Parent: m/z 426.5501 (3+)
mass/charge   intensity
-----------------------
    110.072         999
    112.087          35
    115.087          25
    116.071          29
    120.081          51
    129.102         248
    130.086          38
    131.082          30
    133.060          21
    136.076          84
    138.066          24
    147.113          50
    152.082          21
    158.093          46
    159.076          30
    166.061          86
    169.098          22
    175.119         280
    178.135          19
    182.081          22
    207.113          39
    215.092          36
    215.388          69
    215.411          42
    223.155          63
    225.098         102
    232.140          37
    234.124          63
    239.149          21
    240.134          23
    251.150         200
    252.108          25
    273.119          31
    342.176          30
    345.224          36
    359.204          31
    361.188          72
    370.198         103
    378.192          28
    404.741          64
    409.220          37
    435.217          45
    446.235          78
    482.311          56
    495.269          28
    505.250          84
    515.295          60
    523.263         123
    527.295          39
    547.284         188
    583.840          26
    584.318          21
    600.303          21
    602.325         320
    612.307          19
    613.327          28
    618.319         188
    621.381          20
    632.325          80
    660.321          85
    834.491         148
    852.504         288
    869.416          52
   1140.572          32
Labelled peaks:
y(1): 175.12
y(4): 446.24
y(5): 547.28
y(6): 618.32
y(7)^2+: 378.19
y(9): 869.42
y(9)^2+: 435.22
y(12): 1140.57
b(2): 225.10
b(4): 409.22
b(6): 523.26
b(7): 660.32
y(1)-17: 158.09
y(2)-17: 273.12
y(6)-18: 600.30
b(6)-18: 505.25
a(6): 495.27
a(7): 632.33
int. SA-28: 131.08
int. SA: 159.08
int. GGH: 252.11
immonium H: 110.07
immonium R-17: 112.09
Match: HSALGGHATGVDR
ID confidence: 99%
Molecular formula: C52H84N20O18
Mass error: +1.0 ppm
Intensity explained: 50%
Cleavages seen: 8 of 12
Protein match: SEC23-interacting protein (Sec23ip, Q6NZC7)
Species: Mus musculus
Termini: one end was not made by the enzyme
Residues the ladder does not order: A3-L4, G10-D12

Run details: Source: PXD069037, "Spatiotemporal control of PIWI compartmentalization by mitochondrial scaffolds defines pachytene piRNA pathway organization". Organism(s): Mus musculus. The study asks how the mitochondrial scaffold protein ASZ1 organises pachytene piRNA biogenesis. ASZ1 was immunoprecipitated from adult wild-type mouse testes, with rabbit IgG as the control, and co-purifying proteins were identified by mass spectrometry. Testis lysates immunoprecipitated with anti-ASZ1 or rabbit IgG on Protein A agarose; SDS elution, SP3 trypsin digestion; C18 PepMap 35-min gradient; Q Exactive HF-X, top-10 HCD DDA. The sample: material: testis; genotype: wild type; time: adult; extract: immunoprecipitate. The digest was prepared with trypsin. Where isotope peaks gave a fragment's charge, it was converted to its singly charged m/z.